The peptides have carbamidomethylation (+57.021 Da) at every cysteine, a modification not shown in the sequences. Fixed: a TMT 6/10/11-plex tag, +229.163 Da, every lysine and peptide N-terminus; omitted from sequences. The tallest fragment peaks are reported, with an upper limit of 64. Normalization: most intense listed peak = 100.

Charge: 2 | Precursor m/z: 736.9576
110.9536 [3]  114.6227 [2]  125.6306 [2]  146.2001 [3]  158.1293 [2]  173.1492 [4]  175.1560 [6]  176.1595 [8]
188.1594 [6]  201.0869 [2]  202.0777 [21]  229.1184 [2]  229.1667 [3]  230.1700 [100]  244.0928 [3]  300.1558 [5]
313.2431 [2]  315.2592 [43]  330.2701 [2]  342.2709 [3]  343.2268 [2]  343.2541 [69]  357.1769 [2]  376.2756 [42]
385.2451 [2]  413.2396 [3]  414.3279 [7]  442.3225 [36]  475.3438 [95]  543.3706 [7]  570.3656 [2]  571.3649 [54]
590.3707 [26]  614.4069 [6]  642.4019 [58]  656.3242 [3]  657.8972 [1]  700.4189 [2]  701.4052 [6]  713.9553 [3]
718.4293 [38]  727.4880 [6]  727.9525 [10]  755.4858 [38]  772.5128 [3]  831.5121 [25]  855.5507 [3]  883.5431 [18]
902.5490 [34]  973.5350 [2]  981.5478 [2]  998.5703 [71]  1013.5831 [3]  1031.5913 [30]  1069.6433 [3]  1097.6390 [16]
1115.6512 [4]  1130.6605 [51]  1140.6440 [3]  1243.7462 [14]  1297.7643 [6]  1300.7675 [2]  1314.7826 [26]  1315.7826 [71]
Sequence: IVEALQDVK - tentative, 50%; alternatively IVEAIQDVK - tentative, 50%
Mass alone cannot separate the I and L versions.
Observed mass: 1471.901 Da
Fragment matches for the first candidate: 230.1700 [cleaved tag] | 475.3438 [y2] | 998.5703 [b7] | 343.2541 [b1] | 642.4019 [b4] | 571.3649 [b3] | 1130.6605 [y8] | 315.2592 [a1] | 376.2756 [y1] | 718.4293 [y4] | 755.4858 [b5] | 442.3225 [b2] | 902.5490 [y6] | 1031.5913 [y7] | 590.3707 [y3] | 831.5121 [y5] | 883.5431 [b6] | 1097.6390 [b8] | 727.9525 [precursor-H2O++] | 543.3706 [a3] | 414.3279 [a2] | 727.4880 [a5] | 614.4069 [a4] | 701.4052 [y4-NH3] | 300.1558 [int(VEA)] | 1013.5831 [y7-H2O] | 855.5507 [a6] | 244.0928 [int(QD)] | 1069.6433 [a8] | 413.2396 [int(VEAL)] | 700.4189 [y4-H2O] | 229.1184 [int(VE)] | 357.1769 [int(LQD)] | 981.5478 [b7-NH3] | 201.0869 [int(EA)]

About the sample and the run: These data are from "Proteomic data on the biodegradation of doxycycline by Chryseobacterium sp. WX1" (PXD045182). The sample was prepared from Chryseobacterium sp. P567. Conditions of this sample: strain: WX1; material: cells; time: 24 h; medium: doxycycline degradation medium. The peptides result from digestion with trypsin. Acquisition details: instrument Orbitrap Exploris 480, fragmentation HCD.